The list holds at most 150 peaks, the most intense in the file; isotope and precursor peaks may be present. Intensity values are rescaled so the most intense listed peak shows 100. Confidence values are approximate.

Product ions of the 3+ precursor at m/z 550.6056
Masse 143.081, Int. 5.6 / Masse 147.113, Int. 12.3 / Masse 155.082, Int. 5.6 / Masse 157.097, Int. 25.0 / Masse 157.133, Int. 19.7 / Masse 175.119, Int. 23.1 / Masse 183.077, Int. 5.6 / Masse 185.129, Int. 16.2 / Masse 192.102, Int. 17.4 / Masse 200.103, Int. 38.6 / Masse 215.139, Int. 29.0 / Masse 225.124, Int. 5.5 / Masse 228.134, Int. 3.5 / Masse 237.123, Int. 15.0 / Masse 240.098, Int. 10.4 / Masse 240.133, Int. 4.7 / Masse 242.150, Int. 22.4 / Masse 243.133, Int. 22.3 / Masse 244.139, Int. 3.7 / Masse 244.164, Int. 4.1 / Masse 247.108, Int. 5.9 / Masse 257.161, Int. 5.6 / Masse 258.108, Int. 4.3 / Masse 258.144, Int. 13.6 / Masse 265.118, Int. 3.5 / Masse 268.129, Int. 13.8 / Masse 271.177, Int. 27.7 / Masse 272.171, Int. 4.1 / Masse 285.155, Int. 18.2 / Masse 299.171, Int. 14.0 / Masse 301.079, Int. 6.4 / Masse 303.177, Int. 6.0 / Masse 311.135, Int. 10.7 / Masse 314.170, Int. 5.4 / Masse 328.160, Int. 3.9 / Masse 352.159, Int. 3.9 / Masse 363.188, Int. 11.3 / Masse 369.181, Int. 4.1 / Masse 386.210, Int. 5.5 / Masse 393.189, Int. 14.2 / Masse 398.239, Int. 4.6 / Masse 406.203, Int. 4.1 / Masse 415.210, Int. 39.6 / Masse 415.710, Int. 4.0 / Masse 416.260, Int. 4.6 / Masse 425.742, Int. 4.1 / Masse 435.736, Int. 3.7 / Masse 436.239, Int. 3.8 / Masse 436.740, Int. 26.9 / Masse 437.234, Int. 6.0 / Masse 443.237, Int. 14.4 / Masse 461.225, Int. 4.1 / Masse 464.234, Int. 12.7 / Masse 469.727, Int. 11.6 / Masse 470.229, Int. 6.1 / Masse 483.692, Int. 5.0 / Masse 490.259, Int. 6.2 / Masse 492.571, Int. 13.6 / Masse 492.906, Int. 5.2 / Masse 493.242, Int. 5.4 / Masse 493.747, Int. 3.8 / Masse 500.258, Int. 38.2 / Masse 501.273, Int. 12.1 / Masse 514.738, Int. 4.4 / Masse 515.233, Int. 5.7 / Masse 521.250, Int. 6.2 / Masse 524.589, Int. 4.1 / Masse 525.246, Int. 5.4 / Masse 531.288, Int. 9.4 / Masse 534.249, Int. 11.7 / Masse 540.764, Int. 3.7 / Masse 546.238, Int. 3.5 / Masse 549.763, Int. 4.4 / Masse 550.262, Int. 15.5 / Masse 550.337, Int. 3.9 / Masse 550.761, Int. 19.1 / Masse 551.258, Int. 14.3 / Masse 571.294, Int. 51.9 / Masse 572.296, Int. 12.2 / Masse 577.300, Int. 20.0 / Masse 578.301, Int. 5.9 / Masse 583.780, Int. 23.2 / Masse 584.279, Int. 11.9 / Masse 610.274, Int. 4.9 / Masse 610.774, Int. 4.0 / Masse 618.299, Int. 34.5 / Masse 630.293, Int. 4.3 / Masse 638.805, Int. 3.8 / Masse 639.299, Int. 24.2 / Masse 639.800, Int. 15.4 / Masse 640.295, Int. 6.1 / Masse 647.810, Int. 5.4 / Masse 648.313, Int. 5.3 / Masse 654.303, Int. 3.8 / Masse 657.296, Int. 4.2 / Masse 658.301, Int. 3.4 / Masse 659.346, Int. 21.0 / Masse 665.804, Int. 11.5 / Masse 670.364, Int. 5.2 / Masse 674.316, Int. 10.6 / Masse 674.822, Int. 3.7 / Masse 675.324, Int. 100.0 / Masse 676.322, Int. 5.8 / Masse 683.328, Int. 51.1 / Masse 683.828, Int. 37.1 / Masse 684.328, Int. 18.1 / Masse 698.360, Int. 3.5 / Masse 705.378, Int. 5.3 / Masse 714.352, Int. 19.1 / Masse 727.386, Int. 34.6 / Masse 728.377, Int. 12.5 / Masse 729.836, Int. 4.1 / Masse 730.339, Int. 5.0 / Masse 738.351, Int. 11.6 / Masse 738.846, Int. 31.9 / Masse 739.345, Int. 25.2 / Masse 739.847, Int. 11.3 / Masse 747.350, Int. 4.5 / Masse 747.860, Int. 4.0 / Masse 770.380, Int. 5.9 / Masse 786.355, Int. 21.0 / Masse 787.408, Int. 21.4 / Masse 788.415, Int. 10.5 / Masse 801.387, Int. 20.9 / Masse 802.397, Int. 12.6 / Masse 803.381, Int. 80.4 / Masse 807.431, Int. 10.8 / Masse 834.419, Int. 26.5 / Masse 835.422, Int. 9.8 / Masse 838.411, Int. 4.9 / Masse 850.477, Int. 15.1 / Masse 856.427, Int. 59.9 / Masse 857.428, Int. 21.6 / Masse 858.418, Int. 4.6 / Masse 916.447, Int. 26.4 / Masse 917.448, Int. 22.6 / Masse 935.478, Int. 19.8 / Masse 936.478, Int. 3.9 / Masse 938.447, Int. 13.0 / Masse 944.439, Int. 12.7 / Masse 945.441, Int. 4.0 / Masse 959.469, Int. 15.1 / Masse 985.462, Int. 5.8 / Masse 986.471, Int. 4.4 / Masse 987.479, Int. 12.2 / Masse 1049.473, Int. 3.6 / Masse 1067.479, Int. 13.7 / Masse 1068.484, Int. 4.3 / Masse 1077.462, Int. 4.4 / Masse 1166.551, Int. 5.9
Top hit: [+43.0058]-LQAQVEHSHSSQQK
P(correct): 70%
Other contenders: none in contention
Annotated peaks: 147.113 [y1]; 157.097 [b1]; 237.123 [y4-NH3(2+)]; 257.161 [a2]; 258.144 [y2-NH3]; 268.129 [b2-NH3]; 285.155 [b2]; 299.171 [internal AQV]; 328.160 [internal QAQ]; 386.210 [y3-NH3]; 469.727 [y8(2+)]; 470.229 [y8(2+) isotope]; 490.259 [y4]; 525.246 [y9-H2O(2+)]; 534.249 [y9(2+)]; 577.300 [y5]; 578.301 [y5 isotope]; 583.780 [y10(2+)]; 584.279 [y10(2+) isotope]; 638.805 [y11-H2O(2+)]; 639.299 [y11-NH3(2+)]; 639.800 [y11-NH3(2+) isotope]; 640.295 [y11-NH3(2+) 2nd isotope]; 647.810 [y11(2+)]; 648.313 [y11(2+) isotope]; 674.316 [y12-H2O(2+)]; 674.822 [y12-H2O(2+) isotope]; 683.328 [y12(2+)]; 683.828 [y12(2+) isotope]; 684.328 [y12(2+) 2nd isotope]; 714.352 [y6]; 738.351 [y13-H2O(2+)]; 738.846 [y13-NH3(2+)]; 739.345 [y13-NH3(2+) isotope]; 739.847 [y13-NH3(2+) 2nd isotope]; 747.350 [y13(2+)]; 801.387 [y7]; 802.397 [y7 isotope]; 938.447 [y8]; 1049.473 [y9-H2O]; 1067.479 [y9]; 1068.484 [y9 isotope]; 1166.551 [y10]

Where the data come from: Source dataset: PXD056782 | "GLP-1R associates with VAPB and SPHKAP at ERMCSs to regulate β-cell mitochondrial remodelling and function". Species of origin: Rattus norvegicus. Recorded for this sample: material: beta cell line (insulinoma cells); extract: anti-FLAG co-immunoprecipitate, on-bead tryptic digest. Cleaved with trypsin. The instrument in this experiment was Q Exactive; ions were fragmented by HCD.